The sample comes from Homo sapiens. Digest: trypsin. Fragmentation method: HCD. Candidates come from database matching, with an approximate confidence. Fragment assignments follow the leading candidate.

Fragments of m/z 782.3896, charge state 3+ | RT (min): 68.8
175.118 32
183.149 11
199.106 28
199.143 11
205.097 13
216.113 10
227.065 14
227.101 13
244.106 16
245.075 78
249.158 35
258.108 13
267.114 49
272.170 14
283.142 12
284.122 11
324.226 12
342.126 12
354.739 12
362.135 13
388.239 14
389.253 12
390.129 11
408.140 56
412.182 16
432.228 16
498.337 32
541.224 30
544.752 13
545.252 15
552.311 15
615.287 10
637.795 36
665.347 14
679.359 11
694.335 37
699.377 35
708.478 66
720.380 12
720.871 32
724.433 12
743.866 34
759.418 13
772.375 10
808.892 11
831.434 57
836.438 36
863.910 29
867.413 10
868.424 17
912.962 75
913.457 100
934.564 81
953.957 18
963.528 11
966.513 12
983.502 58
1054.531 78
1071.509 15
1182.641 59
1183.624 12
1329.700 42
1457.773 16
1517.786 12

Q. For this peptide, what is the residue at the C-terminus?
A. Arginine, i.e. R.

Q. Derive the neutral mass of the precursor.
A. 2344.147 Da, from (m/z − 1.00728) × 3.

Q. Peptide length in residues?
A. It has 18 residues.

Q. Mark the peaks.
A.
| m/z | ion |
|---|---|
| 175.118 | y1+ +R |
| 389.253 | y3+ +LT |
| 552.311 | y4+ +Y |
| 699.377 | y5+ +F |
| 836.438 | y6+ +H |
| 983.502 | y7+ +F |
| 1054.531 | y8+ +A |
| 1182.641 | y9+ +K |
| 1329.700 | y10+ +F |
| 665.347 | y10++ |
| 1457.773 | y11+ +Q |
| 831.434 | y13++ +GF |
| 912.962 | y14++ +Y |
| 245.075 | b2+ +ED |
| 408.140 | b3+ +Y |
| 720.380 | y11-H2O++ |
| 720.871 | y11-NH3++ |
| 227.065 | b2-H2O+ |
| 390.129 | b3-H2O+ |
| 637.795 | b10-NH3++ |
| 205.097 | GF internal |
| 913.457 | y14++ iso1 |

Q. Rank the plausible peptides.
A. EDYIYGFQFKAFHFYLTR - 90%

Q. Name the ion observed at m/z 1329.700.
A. The peak at m/z 1329.700 is assigned to y10+, which represents the last 10 residues (FKAFHFYLTR), charge 1+.

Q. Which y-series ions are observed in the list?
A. y1, y3, y4, y5, y6, y7, y8, y9, y10, y11, y13 and y14.

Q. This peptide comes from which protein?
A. Ecto-ADP-ribosyltransferase 3 (ART3, Q13508), residues 127 to 144.

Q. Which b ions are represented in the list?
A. b2 and b3.